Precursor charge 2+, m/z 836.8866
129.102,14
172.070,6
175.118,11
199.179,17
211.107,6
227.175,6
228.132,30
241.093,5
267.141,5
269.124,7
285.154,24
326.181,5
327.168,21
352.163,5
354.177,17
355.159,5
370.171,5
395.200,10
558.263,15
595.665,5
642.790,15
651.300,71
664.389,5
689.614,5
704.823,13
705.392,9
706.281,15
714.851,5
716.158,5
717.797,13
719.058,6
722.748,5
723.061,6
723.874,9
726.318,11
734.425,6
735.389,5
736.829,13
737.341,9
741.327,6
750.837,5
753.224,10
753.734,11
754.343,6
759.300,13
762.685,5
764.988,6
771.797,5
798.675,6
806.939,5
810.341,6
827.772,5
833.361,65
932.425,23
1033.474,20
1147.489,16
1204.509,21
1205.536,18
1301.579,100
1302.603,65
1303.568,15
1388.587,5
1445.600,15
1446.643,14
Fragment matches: 175.118 y1 +R, 395.200 y3 +GY, 558.263 y4 +Y, 833.361 y6 +GW[Dioxidation], 932.425 y7 +V, 1033.474 y8 +T, 1147.489 y9 +N, 1204.509 y10 +G, 1301.579 y11 +P, 651.300 y11++, 228.132 b2 +LN, 285.154 b3 +G, 759.300 y5-NH3, 642.790 y11-NH3++, 211.107 b2-NH3, 267.141 b3-H2O, 354.177 b4-H2O, 355.159 b4-NH3, 172.070 int(NG), 269.124 int(PGN), 370.171 int(PGNT)
Ranked matches: {"LNGSPGNTVGW[Dioxidation]YGYR": "90%"}
Mods: dioxidation on W11
Theoretical neutral mass: 1671.7641 Da
Backbone bonds with an ion: 11 of 14
Order not fixed by the main ion series: L1-N2, G10-W11, G13-Y14

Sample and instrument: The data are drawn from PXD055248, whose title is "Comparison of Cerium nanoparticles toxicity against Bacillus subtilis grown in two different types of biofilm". Sample from Bacillus subtilis. The study compares the proteome of Bacillus subtilis grown in two biofilm modes, pellicle biofilm and swarming, and the bacterial response to cerium oxide and SiO2 nanoparticles at high and low concentrations in each mode. Shotgun proteomics was used to find differences linked to growth mode, such as sporulation, and to nanoparticle exposure, such as iron homeostasis. The digestion used trypsin. Spectra were acquired on Q Exactive.